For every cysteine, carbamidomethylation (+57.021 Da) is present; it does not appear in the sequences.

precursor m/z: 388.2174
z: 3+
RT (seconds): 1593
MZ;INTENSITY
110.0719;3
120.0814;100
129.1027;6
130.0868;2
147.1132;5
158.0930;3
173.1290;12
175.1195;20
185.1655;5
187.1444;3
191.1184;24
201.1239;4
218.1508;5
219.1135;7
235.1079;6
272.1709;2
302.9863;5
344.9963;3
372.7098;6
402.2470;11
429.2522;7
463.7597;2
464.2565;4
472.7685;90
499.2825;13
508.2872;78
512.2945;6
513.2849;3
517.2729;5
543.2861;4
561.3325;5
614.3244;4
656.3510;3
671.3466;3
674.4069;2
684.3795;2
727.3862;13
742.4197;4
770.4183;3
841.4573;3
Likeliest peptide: FASIARN(deam)QVR (0.95)
Elemental formula: C50H83N17O15 | Share of listed intensity explained: 82% | Backbone bonds with an ion: 7 of 9 | Measured neutral mass: 1161.630 Da
Fragment annotation: 175.1195 = y1; 402.2470 = y3; 517.2729 = y4; 372.7098 = y6++; 429.2522 = y7++; 472.7685 = y8++; 508.2872 = y9++; 219.1135 = b2; 158.0930 = y1-NH3; 656.3510 = y5-NH3; 727.3862 = y6-NH3; 463.7597 = y8-H2O++; 464.2565 = y8-NH3++; 499.2825 = y9-H2O++; 191.1184 = a2; 173.1290 = internal SI-CO; 201.1239 = internal SI; 120.0814 = imm. F

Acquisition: The sample under study is from Homo sapiens. Digestion: trypsin. Tandem mass spectra were obtained by HCD.